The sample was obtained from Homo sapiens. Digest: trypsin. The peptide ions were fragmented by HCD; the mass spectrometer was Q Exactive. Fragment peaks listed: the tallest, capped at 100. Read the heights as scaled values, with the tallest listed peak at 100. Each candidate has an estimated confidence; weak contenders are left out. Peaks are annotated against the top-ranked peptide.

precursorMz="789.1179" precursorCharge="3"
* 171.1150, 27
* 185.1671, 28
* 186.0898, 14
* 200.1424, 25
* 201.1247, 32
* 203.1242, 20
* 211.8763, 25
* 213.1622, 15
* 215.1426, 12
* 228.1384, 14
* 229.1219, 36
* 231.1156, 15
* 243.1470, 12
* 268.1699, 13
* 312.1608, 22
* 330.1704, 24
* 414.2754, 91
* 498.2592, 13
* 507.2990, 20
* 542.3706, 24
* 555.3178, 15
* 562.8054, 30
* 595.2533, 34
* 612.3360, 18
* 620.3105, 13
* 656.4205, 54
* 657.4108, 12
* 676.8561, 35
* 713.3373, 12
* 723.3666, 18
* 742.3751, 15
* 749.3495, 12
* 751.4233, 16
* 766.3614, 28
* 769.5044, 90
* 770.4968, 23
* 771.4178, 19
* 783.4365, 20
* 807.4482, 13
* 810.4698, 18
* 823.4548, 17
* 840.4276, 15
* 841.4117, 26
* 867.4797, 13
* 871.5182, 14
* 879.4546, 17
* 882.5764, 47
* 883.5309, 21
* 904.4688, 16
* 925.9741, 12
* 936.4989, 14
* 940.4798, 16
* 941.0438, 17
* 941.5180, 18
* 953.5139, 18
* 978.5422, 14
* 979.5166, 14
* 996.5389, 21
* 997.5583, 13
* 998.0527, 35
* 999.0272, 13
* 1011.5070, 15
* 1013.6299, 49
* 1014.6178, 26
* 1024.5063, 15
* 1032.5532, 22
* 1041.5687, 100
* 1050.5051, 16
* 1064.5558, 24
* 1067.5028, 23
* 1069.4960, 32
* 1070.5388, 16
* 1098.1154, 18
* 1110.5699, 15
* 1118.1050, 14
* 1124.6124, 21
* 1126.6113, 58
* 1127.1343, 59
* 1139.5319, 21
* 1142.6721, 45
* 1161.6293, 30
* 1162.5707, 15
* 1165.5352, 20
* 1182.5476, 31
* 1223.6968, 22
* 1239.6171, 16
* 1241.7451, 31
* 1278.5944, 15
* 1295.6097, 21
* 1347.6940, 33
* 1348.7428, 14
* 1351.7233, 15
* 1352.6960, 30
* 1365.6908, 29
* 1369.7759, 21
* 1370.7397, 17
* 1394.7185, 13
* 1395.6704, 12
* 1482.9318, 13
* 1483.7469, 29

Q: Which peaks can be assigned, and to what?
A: y18++ 1041.5687 | y4 414.2754 | y7 769.5044 | y20++ 1126.6113 | y6 656.4205 | y9 1013.6299 | y8 882.5764 | y10 1142.6721 | int. VE 229.1219 | b12++ 676.8561 | y17++ 998.0527 | int. IS 201.1247 | y11 1241.7451 | b12 1352.6960 | b10++ 562.8054 | b13 1483.7469 | b2 171.1150 | int. QV-CO 200.1424 | y5 542.3706 | y18-H2O++ 1032.5532 | y11-H2O 1223.6968 | b9 996.5389 | b10 1124.6124 | y12 1369.7759 | p-NH3+++ 783.4365 | y14++ 810.4698 | y19++ 1098.1154 | b11++ 612.3360 | y16++ 941.0438 | y20+++ 751.4233 | b13++ 742.3751 | b9-H2O 978.5422 | b9-NH3 979.5166 | y20-NH3++ 1118.1050 | int. QV 228.1384 | y15++ 867.4797 | int. PGL 268.1699 | int. NK 243.1470

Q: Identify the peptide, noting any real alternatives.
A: IGISNFNHLQVEMILNKPGLK (99%)